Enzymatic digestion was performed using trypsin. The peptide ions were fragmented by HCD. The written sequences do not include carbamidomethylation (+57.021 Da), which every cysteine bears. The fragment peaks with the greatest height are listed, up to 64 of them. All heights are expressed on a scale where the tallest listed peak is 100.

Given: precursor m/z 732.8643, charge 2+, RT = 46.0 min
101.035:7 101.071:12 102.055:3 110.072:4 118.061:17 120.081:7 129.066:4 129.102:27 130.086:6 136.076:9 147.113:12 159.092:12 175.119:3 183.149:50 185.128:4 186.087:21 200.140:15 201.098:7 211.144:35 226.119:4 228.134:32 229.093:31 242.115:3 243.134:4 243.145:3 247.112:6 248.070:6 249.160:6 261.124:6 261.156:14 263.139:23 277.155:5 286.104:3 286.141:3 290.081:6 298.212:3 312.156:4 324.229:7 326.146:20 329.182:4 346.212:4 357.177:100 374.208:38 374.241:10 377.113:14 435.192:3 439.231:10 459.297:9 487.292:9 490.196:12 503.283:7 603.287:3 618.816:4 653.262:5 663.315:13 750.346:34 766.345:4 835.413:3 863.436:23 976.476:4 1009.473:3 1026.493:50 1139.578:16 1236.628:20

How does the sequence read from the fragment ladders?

The precursor at m/z 732.8643, charge 2+, has a neutral mass of 1463.714 Da.

Starting from water plus a proton (19.018), the y series reads from the C-terminus:
y1 147.113: +128.095 = K
y2 261.156: +114.043 = N
y3 374.241: +113.085 = L/I
y4 503.283: +129.042 = E
y5 663.315: +160.032 = C(+57.02)
y6 750.346: +87.031 = S
y7 863.436: +113.090 = L/I
y8 1026.493: +163.057 = Y
y9 1139.578: +113.085 = L/I
y10 1236.628: +97.050 = P
The gap from the last y ion to the whole peptide (MH+) is 228.09, which corresponds to a gap (could be D + L/I, or E + V, or M + P, or N + N, in either order)

Take a proton (1.007) as the start and read the b series from the N-terminus:
b1 101.035: +100.028 = G with the terminal +43.01
b2 229.093: +128.058 = Q
b3 326.146: +97.053 = P
b4 439.231: +113.085 = L/I

(+43.01)-GQPLYLSCELNK is the matched peptide, and its calculated mass is 1463.708 Da. Caveat: nothing in these steps tells L from I.

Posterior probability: 99%
Peak labels:
147.11,y1
261.16,y2
374.24,y3
503.28,y4
663.32,y5
750.35,y6
863.44,y7
1026.49,y8
1139.58,y9
1236.63,y10
618.82,y10²⁺
101.04,b1
229.09,b2
326.15,b3
439.23,b4
129.10,y1-H2O
130.09,y1-NH3
243.15,y2-H2O
1009.47,y8-NH3
201.10,a2
357.18,int. ELN
374.21,int. PLY
377.11,int. SCE
487.29,int. PLYL
490.20,int. LSCE
101.07,Imm-Q
102.06,Imm-E
136.08,Imm-Y